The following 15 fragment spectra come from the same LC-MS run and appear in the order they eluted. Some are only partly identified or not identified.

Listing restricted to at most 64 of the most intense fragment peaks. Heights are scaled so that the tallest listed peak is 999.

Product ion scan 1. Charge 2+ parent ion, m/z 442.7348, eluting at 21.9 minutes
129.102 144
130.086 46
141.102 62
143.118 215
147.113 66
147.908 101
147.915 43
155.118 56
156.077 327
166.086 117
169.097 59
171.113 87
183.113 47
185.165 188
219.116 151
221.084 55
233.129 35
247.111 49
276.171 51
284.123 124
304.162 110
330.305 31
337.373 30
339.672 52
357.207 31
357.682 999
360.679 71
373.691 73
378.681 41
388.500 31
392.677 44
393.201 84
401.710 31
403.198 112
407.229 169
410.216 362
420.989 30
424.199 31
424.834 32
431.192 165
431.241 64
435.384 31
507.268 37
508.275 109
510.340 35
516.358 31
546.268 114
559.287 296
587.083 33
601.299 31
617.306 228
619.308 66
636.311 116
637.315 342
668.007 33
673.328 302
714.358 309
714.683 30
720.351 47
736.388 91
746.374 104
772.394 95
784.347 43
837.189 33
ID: VAPADFKH - almost certain
Fragment assignments: 143.118: a(2) | 156.077: y(1) | 171.113: b(2) | 284.123: int PAD | 357.682: y(6)²⁺ | 393.201: y(7)²⁺ | 431.192: int PADF | 431.241: y(3) | 546.268: y(4) | 559.287: int PADFK | 601.299: b(6) | 617.306: y(5) | 714.358: y(6)
Probably co-isolated: M[Oxidation]VETPYK, charge 2, m/z 442.22; its peaks: 147.113: y(1) | 247.111: b(2) | 407.229: y(3) | 508.275: y(4) | 637.315: y(5) | 736.388: y(6)

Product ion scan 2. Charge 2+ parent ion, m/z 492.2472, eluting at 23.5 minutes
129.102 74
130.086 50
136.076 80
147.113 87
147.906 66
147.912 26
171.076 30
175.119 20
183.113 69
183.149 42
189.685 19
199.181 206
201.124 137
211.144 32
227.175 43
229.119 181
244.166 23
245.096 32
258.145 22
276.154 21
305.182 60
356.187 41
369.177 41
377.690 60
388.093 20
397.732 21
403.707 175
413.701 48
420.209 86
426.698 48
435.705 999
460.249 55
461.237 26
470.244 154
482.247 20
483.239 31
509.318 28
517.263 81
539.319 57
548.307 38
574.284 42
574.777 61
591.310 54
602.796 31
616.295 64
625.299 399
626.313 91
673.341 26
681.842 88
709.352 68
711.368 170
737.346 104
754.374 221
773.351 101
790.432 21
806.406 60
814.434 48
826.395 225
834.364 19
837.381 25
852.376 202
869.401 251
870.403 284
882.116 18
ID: IPM[Oxidation]TASGYK - about even
Fragment assignments: 129.102: y(1)-H2O | 130.086: y(1)-NH3 | 136.076: Imm-Y | 147.113: y(1) | 183.149: a(2) | 211.144: b(2) | 403.707: y(8)-CH4SO²⁺ | 426.698: y(8)-H2O²⁺ | 435.705: y(8)²⁺ | 460.249: precursor-CH4SO²⁺ | 483.239: precursor-H2O²⁺ | 626.313: y(6) | 709.352: y(7)-CH4SO | 773.351: y(7) | 806.406: y(8)-CH4SO | 837.381: b(8) | 870.403: y(8)

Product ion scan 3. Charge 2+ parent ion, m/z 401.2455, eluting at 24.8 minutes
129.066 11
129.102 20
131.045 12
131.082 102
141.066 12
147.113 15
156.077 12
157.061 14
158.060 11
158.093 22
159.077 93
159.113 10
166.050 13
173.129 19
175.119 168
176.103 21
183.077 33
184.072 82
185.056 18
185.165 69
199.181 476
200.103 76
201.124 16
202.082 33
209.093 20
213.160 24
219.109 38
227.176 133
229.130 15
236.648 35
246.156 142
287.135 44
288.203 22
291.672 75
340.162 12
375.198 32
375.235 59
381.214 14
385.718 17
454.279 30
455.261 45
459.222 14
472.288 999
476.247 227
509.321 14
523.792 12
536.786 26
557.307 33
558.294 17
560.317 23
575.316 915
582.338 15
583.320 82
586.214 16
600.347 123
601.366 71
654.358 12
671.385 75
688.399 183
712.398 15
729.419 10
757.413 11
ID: IIVTEAR - almost certain
Fragment assignments: 158.093: y(1)-NH3 | 173.129: int VT-CO | 175.119: y(1) | 185.165: int IV-CO | 199.181: a(2) | 201.124: int VT | 213.160: int IV | 227.176: b(2) | 229.130: y(2)-NH3 | 246.156: y(2) | 375.198: y(3) | 459.222: y(4)-NH3 | 476.247: y(4) | 557.307: y(5)-H2O | 558.294: y(5)-NH3 | 575.316: y(5) | 688.399: y(6)

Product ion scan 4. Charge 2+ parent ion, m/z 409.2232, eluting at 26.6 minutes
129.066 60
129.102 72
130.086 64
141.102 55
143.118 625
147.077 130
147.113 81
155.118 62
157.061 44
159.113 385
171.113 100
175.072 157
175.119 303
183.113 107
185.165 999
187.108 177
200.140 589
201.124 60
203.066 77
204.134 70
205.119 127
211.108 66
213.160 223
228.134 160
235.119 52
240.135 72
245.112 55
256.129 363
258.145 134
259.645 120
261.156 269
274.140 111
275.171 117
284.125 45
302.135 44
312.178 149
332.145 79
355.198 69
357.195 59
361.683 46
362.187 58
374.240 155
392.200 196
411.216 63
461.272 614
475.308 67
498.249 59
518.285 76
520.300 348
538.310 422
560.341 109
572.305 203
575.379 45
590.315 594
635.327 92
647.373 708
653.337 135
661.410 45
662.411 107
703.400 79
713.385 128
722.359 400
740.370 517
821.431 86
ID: NLESLGGK - almost certain
Fragment assignments: 129.102: y(1)-H2O | 130.086: y(1)-NH3 | 147.113: y(1) | 187.108: y(2)-NH3 | 200.140: a(2) | 204.134: y(2) | 211.108: b(2)-NH3 | 228.134: b(2) | 240.135: int SLG-H2O | 258.145: int SLG | 261.156: y(3) | 374.240: y(4) | 461.272: y(5) | 572.305: y(6)-H2O | 590.315: y(6) | 703.400: y(7)

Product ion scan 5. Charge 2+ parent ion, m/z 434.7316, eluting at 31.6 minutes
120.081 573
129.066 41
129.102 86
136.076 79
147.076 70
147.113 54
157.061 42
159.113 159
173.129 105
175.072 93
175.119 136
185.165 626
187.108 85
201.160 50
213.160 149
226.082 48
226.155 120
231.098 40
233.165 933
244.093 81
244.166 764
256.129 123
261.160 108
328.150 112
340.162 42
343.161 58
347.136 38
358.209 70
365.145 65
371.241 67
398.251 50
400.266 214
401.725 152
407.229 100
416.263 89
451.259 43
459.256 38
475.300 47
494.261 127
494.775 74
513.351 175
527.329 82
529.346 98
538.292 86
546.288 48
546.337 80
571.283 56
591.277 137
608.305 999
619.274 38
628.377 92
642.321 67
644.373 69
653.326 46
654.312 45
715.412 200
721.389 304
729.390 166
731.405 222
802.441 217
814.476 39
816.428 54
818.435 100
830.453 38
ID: FINSYPK - almost certain
Fragment assignments: 120.081: Imm-F | 129.102: y(1)-H2O | 136.076: Imm-Y | 147.113: y(1) | 226.155: y(2)-H2O | 233.165: a(2) | 244.166: y(2) | 261.160: b(2) | 347.136: int NSY-H2O | 365.145: int NSY | 407.229: y(3) | 494.261: y(4) | 591.277: y(5)-NH3 | 608.305: y(5) | 721.389: y(6)

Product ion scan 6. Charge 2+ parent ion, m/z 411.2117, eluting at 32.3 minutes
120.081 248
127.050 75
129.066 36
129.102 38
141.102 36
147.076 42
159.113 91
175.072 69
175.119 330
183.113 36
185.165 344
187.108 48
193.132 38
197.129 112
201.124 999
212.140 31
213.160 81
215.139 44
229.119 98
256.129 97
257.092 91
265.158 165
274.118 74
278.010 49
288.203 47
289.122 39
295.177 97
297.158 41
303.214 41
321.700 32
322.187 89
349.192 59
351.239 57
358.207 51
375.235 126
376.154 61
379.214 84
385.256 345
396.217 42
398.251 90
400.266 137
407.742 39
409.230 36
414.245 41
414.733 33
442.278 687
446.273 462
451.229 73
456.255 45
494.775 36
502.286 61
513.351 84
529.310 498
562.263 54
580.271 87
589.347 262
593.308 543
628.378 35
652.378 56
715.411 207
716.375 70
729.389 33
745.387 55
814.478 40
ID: DIM[Oxidation]ASLR - more likely than not
Fragment assignments: 175.119: y(1) | 201.124: a(2) | 229.119: b(2) | 265.158: y(5)-CH4SO²⁺ | 288.203: y(2) | 297.158: y(5)²⁺ | 358.207: y(3)-NH3 | 375.235: y(3) | 376.154: b(3) | 379.214: precursor-CH4SO²⁺ | 446.273: y(4) | 529.310: y(5)-CH4SO | 593.308: y(5)

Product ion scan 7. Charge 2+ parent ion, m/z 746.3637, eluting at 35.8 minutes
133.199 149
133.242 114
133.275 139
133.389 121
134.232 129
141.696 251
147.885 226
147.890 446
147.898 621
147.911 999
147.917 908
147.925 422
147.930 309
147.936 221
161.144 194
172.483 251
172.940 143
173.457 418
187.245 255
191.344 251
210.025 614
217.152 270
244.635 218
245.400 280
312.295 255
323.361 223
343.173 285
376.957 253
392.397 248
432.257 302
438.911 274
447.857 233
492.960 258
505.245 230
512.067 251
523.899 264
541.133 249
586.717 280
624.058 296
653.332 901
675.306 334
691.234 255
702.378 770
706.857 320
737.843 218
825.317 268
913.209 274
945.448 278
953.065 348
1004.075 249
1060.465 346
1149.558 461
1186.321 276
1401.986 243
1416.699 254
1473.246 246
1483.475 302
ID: ADRPLNYDDAVSR - about even
Fragment assignments: 343.173: b(3) | 432.257: y(4) | 653.332: y(11)²⁺ | 737.843: precursor-NH3²⁺ | 945.448: b(8) | 1060.465: b(9) | 1149.558: y(10)

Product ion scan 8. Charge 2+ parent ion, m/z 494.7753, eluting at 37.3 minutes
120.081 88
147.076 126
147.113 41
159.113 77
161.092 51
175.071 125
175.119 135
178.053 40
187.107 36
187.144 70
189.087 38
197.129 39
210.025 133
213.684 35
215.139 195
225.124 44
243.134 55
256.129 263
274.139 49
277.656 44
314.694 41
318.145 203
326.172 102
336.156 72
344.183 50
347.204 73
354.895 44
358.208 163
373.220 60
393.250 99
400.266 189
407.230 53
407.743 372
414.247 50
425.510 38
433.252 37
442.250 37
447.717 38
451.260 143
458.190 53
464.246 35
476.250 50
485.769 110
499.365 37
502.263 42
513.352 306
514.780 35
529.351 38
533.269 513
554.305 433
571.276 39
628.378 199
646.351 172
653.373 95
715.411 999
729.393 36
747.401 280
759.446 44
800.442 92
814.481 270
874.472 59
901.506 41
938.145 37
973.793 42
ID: no reliable match

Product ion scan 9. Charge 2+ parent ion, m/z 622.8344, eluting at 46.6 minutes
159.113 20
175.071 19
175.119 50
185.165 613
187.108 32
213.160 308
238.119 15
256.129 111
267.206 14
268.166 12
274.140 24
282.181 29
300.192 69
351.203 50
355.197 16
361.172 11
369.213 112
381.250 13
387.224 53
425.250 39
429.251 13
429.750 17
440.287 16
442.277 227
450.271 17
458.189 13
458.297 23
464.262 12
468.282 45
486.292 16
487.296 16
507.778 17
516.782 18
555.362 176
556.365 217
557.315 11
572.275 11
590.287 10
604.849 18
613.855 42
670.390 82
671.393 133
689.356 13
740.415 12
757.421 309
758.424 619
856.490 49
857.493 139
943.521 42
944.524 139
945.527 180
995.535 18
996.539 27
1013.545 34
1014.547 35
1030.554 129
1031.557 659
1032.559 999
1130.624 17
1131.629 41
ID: none found

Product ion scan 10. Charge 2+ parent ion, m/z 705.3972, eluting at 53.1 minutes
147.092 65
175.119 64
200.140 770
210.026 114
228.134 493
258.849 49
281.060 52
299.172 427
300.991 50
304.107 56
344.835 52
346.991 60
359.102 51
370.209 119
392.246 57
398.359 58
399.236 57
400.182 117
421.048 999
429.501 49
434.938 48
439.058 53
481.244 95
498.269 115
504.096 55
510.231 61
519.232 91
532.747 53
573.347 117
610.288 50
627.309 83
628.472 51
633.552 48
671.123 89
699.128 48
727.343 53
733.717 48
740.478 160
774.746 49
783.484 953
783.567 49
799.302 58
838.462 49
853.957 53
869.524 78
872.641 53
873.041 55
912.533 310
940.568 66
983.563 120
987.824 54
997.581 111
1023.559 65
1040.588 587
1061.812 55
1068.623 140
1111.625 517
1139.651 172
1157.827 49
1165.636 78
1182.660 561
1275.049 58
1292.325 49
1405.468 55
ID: no peptide assigned

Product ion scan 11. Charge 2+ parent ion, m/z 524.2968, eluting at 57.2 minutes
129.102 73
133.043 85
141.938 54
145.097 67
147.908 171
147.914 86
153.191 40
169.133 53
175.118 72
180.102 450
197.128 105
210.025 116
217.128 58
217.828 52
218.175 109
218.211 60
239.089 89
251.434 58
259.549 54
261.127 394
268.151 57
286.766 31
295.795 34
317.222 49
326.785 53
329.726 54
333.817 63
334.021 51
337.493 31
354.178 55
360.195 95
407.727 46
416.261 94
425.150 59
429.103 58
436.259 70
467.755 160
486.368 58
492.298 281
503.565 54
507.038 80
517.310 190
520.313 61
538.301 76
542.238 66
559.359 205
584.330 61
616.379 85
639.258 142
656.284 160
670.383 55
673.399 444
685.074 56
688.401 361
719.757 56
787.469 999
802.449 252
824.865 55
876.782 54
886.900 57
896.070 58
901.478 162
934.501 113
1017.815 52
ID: LM[Oxidation]VESALLR - more likely than not
Fragment assignments: 175.118: y(1) | 197.128: b(2)-CH4SO | 261.127: b(2) | 360.195: b(3) | 467.755: y(8)²⁺ | 492.298: precursor-CH4SO²⁺ | 559.359: y(5) | 670.383: y(6)-H2O | 688.401: y(6) | 787.469: y(7) | 934.501: y(8)
Probably co-isolated: AAC[Carbamidomethyl]PAANIEGVTLQR, charge 3, m/z 524.27; its peaks: 416.261: y(3) | 517.310: y(4) | 542.238: b(6) | 616.379: y(5) | 656.284: b(7) | 673.399: y(6)

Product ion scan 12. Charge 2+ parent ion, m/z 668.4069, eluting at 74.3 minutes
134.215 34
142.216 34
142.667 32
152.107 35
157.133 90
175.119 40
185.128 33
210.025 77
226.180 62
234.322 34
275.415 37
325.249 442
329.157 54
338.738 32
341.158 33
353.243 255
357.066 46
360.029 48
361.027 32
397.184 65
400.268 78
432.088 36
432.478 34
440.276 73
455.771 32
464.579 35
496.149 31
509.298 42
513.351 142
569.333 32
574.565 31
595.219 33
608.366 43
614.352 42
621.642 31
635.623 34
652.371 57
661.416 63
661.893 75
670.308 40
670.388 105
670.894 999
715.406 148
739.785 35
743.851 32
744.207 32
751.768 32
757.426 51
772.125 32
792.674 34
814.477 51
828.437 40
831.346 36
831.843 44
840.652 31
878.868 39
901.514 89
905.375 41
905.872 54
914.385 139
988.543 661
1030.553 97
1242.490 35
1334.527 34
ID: unknown

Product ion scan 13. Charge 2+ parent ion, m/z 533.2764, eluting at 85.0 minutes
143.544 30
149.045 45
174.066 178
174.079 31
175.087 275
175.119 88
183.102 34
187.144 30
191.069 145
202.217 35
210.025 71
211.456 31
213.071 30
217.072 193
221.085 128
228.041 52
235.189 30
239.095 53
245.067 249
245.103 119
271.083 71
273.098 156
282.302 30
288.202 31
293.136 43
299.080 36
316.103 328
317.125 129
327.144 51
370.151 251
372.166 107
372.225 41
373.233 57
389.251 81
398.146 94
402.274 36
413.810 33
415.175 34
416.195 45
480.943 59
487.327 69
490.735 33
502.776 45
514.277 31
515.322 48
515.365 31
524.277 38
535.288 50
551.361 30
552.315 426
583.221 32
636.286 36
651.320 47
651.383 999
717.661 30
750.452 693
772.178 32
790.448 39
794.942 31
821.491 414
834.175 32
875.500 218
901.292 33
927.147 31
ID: no peptide assigned

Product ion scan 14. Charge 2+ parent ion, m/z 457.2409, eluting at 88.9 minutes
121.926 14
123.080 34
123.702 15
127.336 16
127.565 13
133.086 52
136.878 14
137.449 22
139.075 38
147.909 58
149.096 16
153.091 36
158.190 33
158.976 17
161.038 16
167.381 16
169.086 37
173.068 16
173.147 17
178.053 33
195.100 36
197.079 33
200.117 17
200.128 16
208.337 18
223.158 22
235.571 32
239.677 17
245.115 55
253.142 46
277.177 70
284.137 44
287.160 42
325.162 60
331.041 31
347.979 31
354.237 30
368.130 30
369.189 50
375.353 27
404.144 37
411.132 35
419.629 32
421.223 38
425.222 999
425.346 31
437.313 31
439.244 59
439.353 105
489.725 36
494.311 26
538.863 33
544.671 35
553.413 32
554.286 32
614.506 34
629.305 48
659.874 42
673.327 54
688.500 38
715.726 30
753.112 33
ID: no peptide assigned

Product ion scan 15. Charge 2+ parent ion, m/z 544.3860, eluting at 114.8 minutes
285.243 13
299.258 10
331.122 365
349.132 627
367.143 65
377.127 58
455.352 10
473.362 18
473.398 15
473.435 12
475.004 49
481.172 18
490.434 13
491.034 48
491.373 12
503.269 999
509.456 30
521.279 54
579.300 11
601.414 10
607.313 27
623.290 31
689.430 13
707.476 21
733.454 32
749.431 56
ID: none found

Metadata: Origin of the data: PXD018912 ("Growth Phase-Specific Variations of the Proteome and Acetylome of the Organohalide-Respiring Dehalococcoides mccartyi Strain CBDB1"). The sample originates from Dehalococcoides mccartyi CBDB1. Recorded for this sample: strain: CBDB1; material: cells; medium: carbonate-buffered synthetic medium with acetate, hydrogen and 1,2,3-trichlorobenzene. Cleavage enzyme: trypsin.